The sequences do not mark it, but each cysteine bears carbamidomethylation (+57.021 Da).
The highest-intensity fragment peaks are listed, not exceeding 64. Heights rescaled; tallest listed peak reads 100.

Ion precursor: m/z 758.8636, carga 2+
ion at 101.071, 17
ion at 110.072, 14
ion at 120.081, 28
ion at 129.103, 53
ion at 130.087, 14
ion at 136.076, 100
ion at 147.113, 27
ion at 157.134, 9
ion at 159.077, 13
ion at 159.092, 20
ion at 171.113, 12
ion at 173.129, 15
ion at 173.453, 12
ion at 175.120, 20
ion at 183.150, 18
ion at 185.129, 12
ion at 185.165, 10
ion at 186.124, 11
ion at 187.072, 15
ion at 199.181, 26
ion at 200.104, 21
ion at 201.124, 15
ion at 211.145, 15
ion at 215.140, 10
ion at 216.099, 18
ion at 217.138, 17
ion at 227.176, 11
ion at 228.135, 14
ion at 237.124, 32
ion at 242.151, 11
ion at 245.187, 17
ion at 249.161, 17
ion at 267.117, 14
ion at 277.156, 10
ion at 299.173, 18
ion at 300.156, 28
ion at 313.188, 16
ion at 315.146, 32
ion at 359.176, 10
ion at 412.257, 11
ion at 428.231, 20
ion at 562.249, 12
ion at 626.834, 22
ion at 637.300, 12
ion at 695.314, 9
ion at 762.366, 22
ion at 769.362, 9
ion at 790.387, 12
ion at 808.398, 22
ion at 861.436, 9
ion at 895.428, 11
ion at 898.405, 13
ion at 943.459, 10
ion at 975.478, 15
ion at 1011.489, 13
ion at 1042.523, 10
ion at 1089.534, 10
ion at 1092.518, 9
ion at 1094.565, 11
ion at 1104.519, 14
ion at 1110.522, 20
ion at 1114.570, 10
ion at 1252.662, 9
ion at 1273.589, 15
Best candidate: MLNFLENHDEVR
Match confidence: probable, 90%
Modifications: none
Molecular formula: C65H101N19O21S
Calculated mass: 1515.7140 Da
Intensity explained: 11%
Backbone bonds with an ion: 5 of 11
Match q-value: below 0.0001
Fragment ions:
y(1) 175.12
y(6) 769.36
y(7) 898.41
y(8) 1011.49
b(3) 359.18
a(2) 217.14
Imm-H 110.07
Imm-F 120.08
Probably co-isolated: DALLENVTVDENGK, 2+, precursor 758.88. Ions: y(1) 147.11, b(2) 187.07, b(3) 300.16, y(5) 562.25, y(7) 762.37, y(8) 861.44, y(9) 975.48, y(10) 1104.52

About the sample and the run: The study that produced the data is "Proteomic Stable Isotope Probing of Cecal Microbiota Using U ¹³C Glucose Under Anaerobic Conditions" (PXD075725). Recorded for this sample: organism: mouse cecal microbiota; treatment: 100% U-13C glucose labelling; medium: deoxygenated M9 medium with 0.3 g/L sodium thioglycolate; setting: anaerobic incubation. Proteolytic enzyme: trypsin. Fragmentation was carried out by HCD, with Orbitrap Fusion Lumos as the instrument.